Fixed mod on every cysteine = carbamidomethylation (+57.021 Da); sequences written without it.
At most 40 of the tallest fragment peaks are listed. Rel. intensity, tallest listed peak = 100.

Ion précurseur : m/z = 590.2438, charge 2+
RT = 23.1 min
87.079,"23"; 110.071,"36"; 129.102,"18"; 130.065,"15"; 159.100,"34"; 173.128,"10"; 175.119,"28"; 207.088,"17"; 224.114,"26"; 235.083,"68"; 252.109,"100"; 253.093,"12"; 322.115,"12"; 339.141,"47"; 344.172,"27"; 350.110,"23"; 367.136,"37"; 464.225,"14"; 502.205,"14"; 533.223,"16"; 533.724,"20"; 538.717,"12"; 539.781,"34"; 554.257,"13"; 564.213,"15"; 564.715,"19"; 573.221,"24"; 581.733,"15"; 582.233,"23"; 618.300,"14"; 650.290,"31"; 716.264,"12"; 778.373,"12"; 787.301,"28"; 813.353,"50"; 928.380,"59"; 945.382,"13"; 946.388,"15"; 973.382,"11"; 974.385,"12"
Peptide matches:
1. NHDYGEAW[Dioxidation]R | probable
Molecular formula: C50H66N16O18
Calculated mass: 1178.4741 Da
Mass error: -0.9 ppm
Bond coverage: 7 of 8
Order not shown by the fragments: G5-E6
Fragment ions: y(1) 175.119; y(3) 464.225; y(5) 650.290; y(6) 813.353; y(7) 928.380; y(8)++ 533.223; b(2) 252.109; b(3) 367.136; b(6) 716.264; b(7) 787.301; b(2)-NH3 235.083; b(3)-NH3 350.110; a(2) 224.114; a(3) 339.141; p-NH3++ 581.733; HD internal 253.093; imm(H) 110.071; y(8)++ isotope 533.724

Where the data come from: The origin of the sample is Prevotella intermedia ATCC 25611 = DSM 20706. Sample conditions: strain: ATCC 25611. Proteolytic enzyme: trypsin. Fragmentation: HCD; instrument: Orbitrap Fusion Lumos.